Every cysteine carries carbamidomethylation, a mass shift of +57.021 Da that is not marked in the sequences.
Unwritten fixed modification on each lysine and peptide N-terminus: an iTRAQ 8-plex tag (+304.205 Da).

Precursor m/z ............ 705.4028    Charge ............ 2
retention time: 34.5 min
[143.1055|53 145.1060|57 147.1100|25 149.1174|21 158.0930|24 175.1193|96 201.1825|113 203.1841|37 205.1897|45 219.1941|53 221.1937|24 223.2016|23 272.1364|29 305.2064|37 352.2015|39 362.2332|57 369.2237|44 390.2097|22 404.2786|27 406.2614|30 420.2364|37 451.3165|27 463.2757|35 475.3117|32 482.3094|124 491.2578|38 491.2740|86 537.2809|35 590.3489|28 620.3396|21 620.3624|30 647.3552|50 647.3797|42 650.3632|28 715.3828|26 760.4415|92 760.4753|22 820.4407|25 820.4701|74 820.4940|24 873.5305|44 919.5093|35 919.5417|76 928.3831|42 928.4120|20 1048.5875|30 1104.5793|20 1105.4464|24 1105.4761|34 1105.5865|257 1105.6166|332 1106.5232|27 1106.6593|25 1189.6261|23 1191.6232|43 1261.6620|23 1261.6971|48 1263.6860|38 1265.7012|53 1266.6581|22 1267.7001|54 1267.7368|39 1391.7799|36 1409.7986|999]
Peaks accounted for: 158.09 [y1-NH3+]; 175.12 [y1+]; 272.14 [y2-NH3+]; 362.23 [b1+]; 390.21 [y3+]; 463.28 [a2+]; 491.27 [b2+]; 537.28 [y4+]; 590.35 [b3+]; 647.36 [b4+]; 650.36 [y5+]; 760.44 [b5+]; 820.47 [y7+]; 873.53 [b6+]; 919.54 [y8+]; 1048.59 [y9+]; 1409.80 [p+]
Proposed sequence: GEVGLLFTNR
Conf.: very strong
Mods: only the fixed ones; Calculated monoisotopic mass: 1408.7981 Da; Error: -5.0 ppm; Intensity explained: 44%; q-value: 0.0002; Protein match: Ribosome assembly factor mrt4 (MRTO4, A0ABI7ZQC2)

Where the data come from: This one is from Felis catus. Experimental condition: time: 7 days post-infection. The digesting enzyme was trypsin. The data come from TripleTOF 5600.